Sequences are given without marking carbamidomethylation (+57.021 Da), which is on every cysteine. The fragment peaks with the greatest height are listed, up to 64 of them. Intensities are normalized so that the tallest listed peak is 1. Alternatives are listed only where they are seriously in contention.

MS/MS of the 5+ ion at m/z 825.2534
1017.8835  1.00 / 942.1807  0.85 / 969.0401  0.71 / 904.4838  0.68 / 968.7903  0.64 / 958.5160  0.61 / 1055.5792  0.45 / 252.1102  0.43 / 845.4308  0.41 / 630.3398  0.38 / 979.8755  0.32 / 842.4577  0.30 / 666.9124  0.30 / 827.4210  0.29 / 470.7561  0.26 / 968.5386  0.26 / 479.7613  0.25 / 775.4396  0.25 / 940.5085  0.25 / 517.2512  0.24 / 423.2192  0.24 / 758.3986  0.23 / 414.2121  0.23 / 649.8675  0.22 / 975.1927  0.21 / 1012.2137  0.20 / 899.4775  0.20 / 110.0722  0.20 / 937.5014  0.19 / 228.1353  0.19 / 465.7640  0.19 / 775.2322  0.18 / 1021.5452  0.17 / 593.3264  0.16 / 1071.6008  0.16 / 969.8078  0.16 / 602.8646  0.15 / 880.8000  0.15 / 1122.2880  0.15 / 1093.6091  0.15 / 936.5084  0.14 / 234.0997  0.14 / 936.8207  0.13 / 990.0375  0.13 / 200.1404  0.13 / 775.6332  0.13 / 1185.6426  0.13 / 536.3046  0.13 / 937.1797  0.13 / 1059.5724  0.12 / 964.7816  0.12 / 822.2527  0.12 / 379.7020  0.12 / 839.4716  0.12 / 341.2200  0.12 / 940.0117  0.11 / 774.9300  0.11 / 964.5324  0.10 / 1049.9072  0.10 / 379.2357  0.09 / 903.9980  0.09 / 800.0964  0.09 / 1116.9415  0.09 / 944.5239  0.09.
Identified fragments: y9^2 = 602.86 | y10^2 +K = 666.91 | y13^2 +ETD = 839.47 | y14^2 +E = 904.00 | y16^2 +TA = 990.04 | y20^3 = 842.46 | y21^3 +D = 880.80 | y22^3 +A = 904.48 | y23^3 +L = 942.18 | y24^3 +L = 979.88 | y25^3 +N = 1017.88 | y26^3 +I = 1055.58 | y28^3 +SL = 1122.29 | b3 +GGH = 252.11 | b6 +PPA = 517.25 | b7 +I = 630.34 | b8 +Q = 758.40 | b8^2 = 379.70 | b9 +S = 845.43 | b9^2 = 423.22 | b10 +L = 958.52 | b10^2 = 479.76 | b11 +I = 1071.60 | b11^2 = 536.30 | b12 +N = 1185.64 | b12^2 = 593.33 | b13^2 +L = 649.87 | b3-H2O = 234.10 | b9-H2O = 827.42 | b9-H2O^2 = 414.21 | b10-H2O = 940.51 | b10-H2O^2 = 470.76 | internal IN-CO = 200.14 | internal IN = 228.14 | internal LIN = 341.22 | internal PPAI = 379.24 | immonium H = 110.07
Peptide: GGHPPAIQSLINLLADNRYLTAEETDKIINYLRERK (confidence 0.90)
Chemical formula: C182H297N53O56
Theoretical neutral mass: 4121.2022 Da
Bond coverage: 17 of 35
Protein: Nuclear receptor coactivator 5 (NCOA5, Q9HCD5)
Location: 336-371
Species: Homo sapiens
Precursor neutral mass: 4121.231 Da

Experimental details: This sample is of Homo sapiens origin. Protease used: trypsin. Fragmentation technique: HCD.